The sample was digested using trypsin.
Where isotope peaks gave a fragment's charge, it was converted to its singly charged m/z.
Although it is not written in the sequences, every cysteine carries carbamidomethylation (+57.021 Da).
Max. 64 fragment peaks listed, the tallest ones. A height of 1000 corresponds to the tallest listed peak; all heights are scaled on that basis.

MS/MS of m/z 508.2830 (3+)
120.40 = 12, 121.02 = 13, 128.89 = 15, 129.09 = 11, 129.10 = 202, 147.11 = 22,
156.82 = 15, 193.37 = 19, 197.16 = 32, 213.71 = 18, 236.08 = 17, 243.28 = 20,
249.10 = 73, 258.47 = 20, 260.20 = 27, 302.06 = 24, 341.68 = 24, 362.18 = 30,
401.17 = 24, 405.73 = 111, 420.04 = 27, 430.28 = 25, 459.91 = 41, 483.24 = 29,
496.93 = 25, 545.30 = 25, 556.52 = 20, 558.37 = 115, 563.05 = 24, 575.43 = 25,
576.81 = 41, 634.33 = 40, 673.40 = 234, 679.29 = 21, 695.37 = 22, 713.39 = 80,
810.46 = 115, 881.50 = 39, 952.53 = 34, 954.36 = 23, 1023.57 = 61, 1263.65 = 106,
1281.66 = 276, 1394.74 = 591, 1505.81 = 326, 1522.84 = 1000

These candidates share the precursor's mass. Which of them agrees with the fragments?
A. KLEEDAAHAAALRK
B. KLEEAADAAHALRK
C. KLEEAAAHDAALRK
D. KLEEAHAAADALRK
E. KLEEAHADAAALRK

The answer is C.

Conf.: 99%
Peak annotations: y1-H2O (129.10) | y1 (147.11) | int(EEAA) (401.17) | y7++ (405.73) | b9++ (483.24) | y5 (558.37) | y11++ (576.81) | y6 (673.40) | b7-H2O (695.37) | b7 (713.39) | y7 (810.46) | y8 (881.50) | y9 (952.53) | y10 (1023.57) | y12-H2O (1263.65) | y12 (1281.66) | y13 (1394.74) | prec (1522.84)